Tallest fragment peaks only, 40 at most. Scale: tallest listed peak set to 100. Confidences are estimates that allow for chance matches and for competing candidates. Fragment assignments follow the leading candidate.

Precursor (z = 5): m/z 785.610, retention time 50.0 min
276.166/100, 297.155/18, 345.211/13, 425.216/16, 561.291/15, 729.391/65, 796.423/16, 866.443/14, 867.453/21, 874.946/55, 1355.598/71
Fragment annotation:
276.166	y(2) +TR
561.291	y(5) +AVD
729.391	y(7) +PA
866.443	y(8) +H
874.946	y(16) 2+
425.216	y(8)-NH3 2+
796.423	b(15)-H2O 2+
867.453	b(17)-H2O 2+
297.155	internal APQ
Peptide call: KLNQKEQPTVEAAATAAPQAQPQTVEQVTHPAAVDTR
Est. probability: 0.60
Next best: another sequence or form (0.40)
Measured neutral mass: 3923.014 Da

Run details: Sample: Streptococcus mutans serotype C. Conditions of this sample: material: cytoplasmic membrane; medium: Terleckyj defined medium; genotype: srtA deletion. Cleaved with trypsin. Note that the instrument was Q Exactive HF.